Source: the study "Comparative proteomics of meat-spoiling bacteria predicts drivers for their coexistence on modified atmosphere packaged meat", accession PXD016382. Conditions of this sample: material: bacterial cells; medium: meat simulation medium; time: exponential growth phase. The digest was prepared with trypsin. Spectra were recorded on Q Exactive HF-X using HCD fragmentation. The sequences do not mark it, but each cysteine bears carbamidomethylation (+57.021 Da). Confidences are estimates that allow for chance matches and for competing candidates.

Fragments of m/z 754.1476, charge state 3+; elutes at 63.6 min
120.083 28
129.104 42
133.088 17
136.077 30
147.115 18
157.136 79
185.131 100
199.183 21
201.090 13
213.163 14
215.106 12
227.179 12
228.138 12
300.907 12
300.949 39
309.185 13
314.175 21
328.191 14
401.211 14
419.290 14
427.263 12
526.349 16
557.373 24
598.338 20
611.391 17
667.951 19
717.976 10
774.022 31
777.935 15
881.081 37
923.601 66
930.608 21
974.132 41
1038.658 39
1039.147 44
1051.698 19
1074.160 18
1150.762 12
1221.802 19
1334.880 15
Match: LAESVDVLVLAVKPGVIPTVLK
P(correct): 0.99
Molecular formula: C106H186N24O29
Explained intensity: 72%
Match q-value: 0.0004
Neutral mass: 2259.421 Da
Residues the ladder does not order: D6-V7, L8-V9, P14-I17, P18-L21
Explained peaks:
120.083 28 n/a
129.104 42 y1-H2O
133.088 17 n/a
136.077 30 n/a
147.115 18 y1
157.136 79 a2
185.131 100 b2
199.183 21 n/a
201.090 13 internal AE
213.163 14 internal VL
215.106 12 internal VD
227.179 12 n/a
228.138 12 n/a
300.907 12 n/a
300.949 39 n/a
309.185 13 n/a
314.175 21 b3
328.191 14 internal DVL
401.211 14 b4
419.290 14 n/a
427.263 12 internal VDVL
526.349 16 y10++
557.373 24 y5
598.338 20 n/a
611.391 17 y12++
667.951 19 y13++
717.976 10 n/a
774.022 31 y15++
777.935 15 n/a
881.081 37 y17++
923.601 66 y9
930.608 21 y18++
974.132 41 y19++
1038.658 39 y20++
1039.147 44 n/a
1051.698 19 y10
1074.160 18 y21++
1150.762 12 y11
1221.802 19 y12
1334.880 15 y13